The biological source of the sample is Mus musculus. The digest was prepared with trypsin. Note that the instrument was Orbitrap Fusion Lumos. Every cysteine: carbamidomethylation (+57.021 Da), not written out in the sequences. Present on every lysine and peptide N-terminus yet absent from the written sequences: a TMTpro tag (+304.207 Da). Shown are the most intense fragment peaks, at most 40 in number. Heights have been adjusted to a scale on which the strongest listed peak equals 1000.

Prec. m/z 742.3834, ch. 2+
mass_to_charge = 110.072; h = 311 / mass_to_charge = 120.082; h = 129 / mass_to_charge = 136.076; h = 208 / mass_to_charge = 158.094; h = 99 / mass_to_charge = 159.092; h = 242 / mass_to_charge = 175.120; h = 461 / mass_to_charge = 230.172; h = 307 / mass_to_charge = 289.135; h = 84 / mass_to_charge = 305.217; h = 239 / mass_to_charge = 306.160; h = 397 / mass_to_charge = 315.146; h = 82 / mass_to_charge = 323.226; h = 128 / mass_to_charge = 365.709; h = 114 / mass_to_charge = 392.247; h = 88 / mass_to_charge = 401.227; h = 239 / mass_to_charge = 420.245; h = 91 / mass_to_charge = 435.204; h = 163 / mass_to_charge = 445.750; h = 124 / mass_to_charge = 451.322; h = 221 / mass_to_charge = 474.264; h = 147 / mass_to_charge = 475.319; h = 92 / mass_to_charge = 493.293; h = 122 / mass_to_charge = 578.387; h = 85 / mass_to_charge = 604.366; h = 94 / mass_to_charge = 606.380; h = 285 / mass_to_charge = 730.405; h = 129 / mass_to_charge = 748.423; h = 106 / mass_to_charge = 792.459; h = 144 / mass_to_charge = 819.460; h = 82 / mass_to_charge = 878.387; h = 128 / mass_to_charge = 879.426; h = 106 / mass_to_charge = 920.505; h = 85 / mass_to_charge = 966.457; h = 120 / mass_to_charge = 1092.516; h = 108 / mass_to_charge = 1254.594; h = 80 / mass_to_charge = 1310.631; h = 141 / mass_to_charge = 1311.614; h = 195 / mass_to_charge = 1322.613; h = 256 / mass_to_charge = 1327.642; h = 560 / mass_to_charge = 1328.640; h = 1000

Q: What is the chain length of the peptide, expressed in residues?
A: 9 amino acid residues.

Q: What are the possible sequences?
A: STLWQEEMR
Estimated probability: 99%

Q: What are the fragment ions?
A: 158.094: y1-NH3 | 159.092: imm(W) | 175.120: y1 | 289.135: y2-NH3 | 305.217: intact tag | 306.160: y2 | 392.247: b1 | 435.204: y3 | 493.293: b2 | 578.387: a3 | 606.380: b3 | 792.459: b4 | 878.387: y6 | 1092.516: y8

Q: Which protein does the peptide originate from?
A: Myosin phosphatase Rho-interacting protein (Mprip, P97434), residues 202 to 210; it is shared, with other genes numbering 1.

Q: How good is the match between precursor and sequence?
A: The calculated m/z is 742.3804, so the error is +4.1 ppm.

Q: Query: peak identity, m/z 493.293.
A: m/z 493.293 is due to b2, that is, the first 2 residues (ST), charge 1+.